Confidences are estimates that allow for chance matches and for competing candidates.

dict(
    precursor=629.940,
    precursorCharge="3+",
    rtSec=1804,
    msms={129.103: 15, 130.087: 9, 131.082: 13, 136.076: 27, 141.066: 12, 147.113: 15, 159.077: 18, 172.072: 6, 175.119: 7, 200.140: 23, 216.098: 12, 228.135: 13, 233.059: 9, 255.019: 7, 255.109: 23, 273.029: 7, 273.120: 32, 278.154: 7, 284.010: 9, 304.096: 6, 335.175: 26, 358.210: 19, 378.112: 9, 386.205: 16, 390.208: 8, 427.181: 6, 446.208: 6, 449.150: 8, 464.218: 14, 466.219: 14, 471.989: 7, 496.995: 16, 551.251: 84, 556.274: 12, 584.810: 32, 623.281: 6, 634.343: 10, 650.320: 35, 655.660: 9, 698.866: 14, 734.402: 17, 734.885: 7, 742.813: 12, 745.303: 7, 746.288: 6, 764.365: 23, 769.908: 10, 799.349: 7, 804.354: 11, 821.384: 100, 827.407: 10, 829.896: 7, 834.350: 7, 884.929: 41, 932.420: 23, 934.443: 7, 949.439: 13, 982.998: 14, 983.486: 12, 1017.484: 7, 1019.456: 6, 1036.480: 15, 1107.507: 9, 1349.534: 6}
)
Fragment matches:
y1-H2O	129.10
y1-NH3	130.09
internal-AS-CO	131.08
imm(Y)	136.08
internal-AS-H2O	141.07
y1	147.11
internal-AS	159.08
internal-GN	172.07
internal-NI-CO	200.14
b2	216.10
internal-NI	228.14
internal-SQG-H2O	255.11
internal-SQG	273.12
y2	278.15
y3	335.18
y4-H2O	446.21
y4	464.22
y9-H2O++	466.22
y5	551.25
y6	650.32
y7	764.37
y8-NH3	804.35
y8	821.38
b7-H2O	834.35
y9-NH3	932.42
y9	949.44
y10-NH3	1019.46
y10	1036.48
y11	1107.51
Proposed sequence: TNIYC(+57.02)EASQGNVSEGMK 99%
Chemical formula: C76H122N22O30S2
Monoisotopic mass: 1886.8139 Da
Bond coverage: 12 of 16
Protein's organism: Homo sapiens
Precursor neutral mass: 1886.798 Da
Residues whose order the peaks leave open: T1-N2, I3-E6

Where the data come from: Species of origin: Homo sapiens. MS/MS fragmentation: HCD.